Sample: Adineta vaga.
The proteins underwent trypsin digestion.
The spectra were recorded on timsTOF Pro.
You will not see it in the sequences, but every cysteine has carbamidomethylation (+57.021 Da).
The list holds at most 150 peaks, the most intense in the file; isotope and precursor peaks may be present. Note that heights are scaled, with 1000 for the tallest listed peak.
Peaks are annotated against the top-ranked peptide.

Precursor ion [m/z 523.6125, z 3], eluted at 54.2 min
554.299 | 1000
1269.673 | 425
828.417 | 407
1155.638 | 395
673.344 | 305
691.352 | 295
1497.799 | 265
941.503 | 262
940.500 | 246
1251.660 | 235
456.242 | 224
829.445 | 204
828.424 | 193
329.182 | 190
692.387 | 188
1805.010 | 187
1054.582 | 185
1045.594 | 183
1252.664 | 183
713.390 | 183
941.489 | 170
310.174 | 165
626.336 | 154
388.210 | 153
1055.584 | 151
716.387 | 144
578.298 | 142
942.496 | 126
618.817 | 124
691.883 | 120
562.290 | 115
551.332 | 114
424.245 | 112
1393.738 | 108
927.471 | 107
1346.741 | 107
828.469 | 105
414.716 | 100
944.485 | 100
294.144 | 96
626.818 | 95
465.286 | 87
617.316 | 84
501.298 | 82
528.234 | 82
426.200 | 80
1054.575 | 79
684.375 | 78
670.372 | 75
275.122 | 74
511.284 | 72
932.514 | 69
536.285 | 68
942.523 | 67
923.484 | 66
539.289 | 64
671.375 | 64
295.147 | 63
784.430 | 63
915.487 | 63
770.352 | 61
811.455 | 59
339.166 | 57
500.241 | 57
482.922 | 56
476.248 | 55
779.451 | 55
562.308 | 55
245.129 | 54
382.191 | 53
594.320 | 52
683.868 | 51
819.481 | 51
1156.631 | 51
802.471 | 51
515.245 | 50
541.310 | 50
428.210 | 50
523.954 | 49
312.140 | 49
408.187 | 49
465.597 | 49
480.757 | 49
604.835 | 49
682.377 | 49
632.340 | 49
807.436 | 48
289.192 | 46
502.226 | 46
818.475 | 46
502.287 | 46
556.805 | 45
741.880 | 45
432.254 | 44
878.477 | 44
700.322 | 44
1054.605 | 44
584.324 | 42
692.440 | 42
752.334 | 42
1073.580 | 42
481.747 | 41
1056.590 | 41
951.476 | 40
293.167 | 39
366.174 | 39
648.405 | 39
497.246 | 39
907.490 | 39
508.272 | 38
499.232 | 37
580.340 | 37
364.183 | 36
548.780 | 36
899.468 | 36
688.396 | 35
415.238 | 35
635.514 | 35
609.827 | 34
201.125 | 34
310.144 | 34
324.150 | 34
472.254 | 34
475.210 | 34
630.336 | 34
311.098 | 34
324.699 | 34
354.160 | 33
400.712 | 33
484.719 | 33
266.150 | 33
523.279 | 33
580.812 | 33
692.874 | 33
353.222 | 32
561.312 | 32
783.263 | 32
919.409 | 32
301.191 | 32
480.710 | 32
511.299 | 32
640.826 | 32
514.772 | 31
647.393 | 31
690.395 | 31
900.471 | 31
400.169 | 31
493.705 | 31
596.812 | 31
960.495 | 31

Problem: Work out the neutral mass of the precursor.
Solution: By the relation M = (m/z − 1.00728) × 3, M is 1567.816 Da.

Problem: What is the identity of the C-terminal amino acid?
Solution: The residue is lysine (K).

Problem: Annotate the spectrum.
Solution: y2 at 310.174 | y4 at 554.299 | y5 at 691.352 | y6 at 828.417 | y6^2 at 414.716 | y7 at 941.503 | y8 at 1054.582 | y9 at 1155.638 | y10 at 1269.673 | y11^2 at 691.883 | y12 at 1497.799 | b5 at 515.245 | b8 at 878.477 | b9^2 at 508.272 | b10^2 at 556.805 | b11^2 at 630.336 | y4-18 at 536.285 | y10-18 at 1251.660 | y10-18^2 at 626.336 | y10-17^2 at 626.818 | b5-18 at 497.246 | LNT internal at 329.182 | HPF internal at 382.191 | LHH internal at 388.210 | TLLH internal at 465.286 | LLHH internal at 501.298 | y11^2 13C at 692.387 | y8 13C at 1055.584 | y8 13C2 at 1056.590 | y10-18 13C at 1252.664

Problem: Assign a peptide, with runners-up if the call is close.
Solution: ADLNTLLHHPFYK
Assignment confidence: 0.99

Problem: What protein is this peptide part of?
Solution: mitogen-activated protein kinase kinase (VCS650_LOCUS8262, A0A813YA89, Adineta steineri), residues 347 to 359; it is shared, with other genes numbering 3.

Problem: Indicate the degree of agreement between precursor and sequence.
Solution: The mass error is +0.6 ppm, as the calculated m/z is 523.6122.

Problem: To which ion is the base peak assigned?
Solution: Identity of m/z 554.299: y4 - the last 4 residues (PFYK), charge 1+.